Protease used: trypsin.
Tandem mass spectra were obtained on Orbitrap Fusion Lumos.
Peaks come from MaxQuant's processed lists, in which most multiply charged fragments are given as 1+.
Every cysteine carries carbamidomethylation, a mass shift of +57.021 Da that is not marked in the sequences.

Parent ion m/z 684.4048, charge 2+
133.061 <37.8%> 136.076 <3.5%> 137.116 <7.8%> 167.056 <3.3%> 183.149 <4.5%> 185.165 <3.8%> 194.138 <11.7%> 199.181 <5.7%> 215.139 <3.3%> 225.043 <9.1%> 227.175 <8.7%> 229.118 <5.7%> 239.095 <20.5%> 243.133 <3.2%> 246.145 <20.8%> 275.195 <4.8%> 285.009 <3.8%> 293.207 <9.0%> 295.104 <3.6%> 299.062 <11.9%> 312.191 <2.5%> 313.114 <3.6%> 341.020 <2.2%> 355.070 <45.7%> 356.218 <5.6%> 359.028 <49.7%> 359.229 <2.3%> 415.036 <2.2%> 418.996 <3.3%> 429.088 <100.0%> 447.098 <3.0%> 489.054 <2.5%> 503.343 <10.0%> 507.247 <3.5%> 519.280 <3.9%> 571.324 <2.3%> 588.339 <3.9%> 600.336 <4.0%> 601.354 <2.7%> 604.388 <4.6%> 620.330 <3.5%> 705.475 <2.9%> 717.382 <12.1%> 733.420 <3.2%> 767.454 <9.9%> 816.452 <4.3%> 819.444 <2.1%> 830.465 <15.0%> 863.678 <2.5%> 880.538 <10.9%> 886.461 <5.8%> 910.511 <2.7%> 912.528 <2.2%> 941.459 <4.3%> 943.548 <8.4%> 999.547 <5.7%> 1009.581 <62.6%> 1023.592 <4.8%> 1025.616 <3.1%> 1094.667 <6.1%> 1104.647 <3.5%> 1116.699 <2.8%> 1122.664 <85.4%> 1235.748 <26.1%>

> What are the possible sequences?
GK(+8)VPITYLELLN
Estimated probability: 99%

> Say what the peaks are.
| m/z | ion |
|---|---|
| 133.061 | y(1) |
| 246.145 | y(2) |
| 359.229 | y(3) |
| 601.354 | y(5) |
| 194.138 | b(2) |
| 293.207 | b(3) |
| 503.343 | b(5) |
| 604.388 | b(6) |
| 767.454 | b(7) |
| 880.538 | b(8) |
| 1009.581 | b(9) |
| 1122.664 | b(10) |
| 1235.748 | b(11) |
| 229.118 | y(2)-NH3 |
| 275.195 | b(3)-H2O |
| 1104.647 | b(10)-H2O |
| 1094.667 | a(10) |
| 199.181 | internal LL-CO |
| 215.139 | internal IT |
| 227.175 | internal LL |
| 243.133 | internal LE |
| 312.191 | internal PIT |
| 356.218 | internal LEL |
| 507.247 | internal TYLE |
| 519.280 | internal YLEL |
| 588.339 | internal PITYL |
| 717.382 | internal PITYLE |
| 136.076 | imm(Y) |

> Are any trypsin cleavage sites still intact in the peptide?
No site was missed.

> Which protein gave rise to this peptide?
Endophilin-B1 (SH3GLB1, Q9Y371), residues 354 to 365.

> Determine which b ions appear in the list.
b2, b3, b5, b6, b7, b8, b9, b10 and b11.

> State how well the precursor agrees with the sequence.
The expected m/z is 684.4049, making the error -0.1 ppm.